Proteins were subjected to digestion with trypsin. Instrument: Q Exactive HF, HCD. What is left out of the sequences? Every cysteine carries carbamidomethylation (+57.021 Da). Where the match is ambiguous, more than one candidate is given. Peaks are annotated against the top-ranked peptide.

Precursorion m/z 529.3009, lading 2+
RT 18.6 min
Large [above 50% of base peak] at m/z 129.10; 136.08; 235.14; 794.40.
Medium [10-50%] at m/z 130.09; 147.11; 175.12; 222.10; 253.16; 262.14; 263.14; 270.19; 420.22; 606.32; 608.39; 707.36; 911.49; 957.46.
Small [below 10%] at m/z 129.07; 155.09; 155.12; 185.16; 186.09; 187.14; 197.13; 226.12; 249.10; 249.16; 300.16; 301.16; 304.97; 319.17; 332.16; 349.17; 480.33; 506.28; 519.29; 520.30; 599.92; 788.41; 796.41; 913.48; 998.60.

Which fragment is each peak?
y1 (147.11), y2 (262.14), y3 (349.17), y7 (788.41), b2 (270.19), b4 (480.33), b5 (608.39), b8 (911.49), y1-18 (129.10), y1-17 (130.09), b2-17 (253.16), p-18^2 (520.30)

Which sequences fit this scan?
LRPLQTSDK [0.99]

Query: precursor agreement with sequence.
Error -5.2 ppm vs. calculated m/z 529.3037.